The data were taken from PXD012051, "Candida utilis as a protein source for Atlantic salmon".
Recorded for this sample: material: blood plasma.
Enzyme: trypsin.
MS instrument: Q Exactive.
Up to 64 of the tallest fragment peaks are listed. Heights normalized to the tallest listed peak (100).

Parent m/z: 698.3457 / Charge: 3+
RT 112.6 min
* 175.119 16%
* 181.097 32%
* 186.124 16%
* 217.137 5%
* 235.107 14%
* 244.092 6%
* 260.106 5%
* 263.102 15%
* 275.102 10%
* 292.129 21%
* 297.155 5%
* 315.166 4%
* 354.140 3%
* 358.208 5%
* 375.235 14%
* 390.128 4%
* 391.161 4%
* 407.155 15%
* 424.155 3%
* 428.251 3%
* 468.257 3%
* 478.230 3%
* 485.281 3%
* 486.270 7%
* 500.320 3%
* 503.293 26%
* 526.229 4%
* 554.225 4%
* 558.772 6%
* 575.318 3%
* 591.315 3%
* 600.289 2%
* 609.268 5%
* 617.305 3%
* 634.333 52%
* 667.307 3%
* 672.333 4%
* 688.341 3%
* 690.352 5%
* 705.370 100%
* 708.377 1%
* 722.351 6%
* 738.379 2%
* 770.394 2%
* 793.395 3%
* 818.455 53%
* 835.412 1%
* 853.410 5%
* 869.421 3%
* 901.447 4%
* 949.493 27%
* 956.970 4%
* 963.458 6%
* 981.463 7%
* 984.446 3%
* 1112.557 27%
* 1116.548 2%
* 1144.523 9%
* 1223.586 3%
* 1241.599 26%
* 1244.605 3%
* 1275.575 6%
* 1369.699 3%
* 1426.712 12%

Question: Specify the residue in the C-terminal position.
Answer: R = arginine.

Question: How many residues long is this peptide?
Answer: The peptide has 17 residues.

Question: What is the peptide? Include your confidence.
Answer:
1. YQDFLGKEYMIAMQSLR (secure, 99%)

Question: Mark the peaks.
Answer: 175.119 -> y(1), 186.124 -> internal GK, 235.107 -> internal DF-CO, 244.092 -> internal QD, 260.106 -> internal MQ, 263.102 -> internal DF, 275.102 -> b(2)-NH3, 292.129 -> b(2), 297.155 -> internal GKE-H2O, 315.166 -> internal GKE, 358.208 -> y(3)-NH3, 375.235 -> y(3), 390.128 -> b(3)-NH3, 391.161 -> internal QDF, 407.155 -> b(3), 424.155 -> internal EYM, 428.251 -> internal LGKE, 478.230 -> internal GKEY, 485.281 -> y(4)-H2O, 486.270 -> y(4)-NH3, 503.293 -> y(4), 526.229 -> a(4), 554.225 -> b(4), 617.305 -> y(5)-NH3, 634.333 -> y(5), 667.307 -> b(5), 688.341 -> y(6)-NH3, 705.370 -> y(6), 818.455 -> y(7), 901.447 -> y(15)++, 949.493 -> y(8), 956.970 -> y(16)-NH3++, 963.458 -> b(8)-H2O, 981.463 -> b(8), 1112.557 -> y(9), 1144.523 -> b(9), 1223.586 -> y(10)-H2O, 1241.599 -> y(10), 1275.575 -> b(10), 1369.699 -> y(11), 1426.712 -> y(12)

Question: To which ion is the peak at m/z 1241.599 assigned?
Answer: That's y(10) at m/z 1241.599, in other words the last 10 residues (EYMIAMQSLR), charge 1+.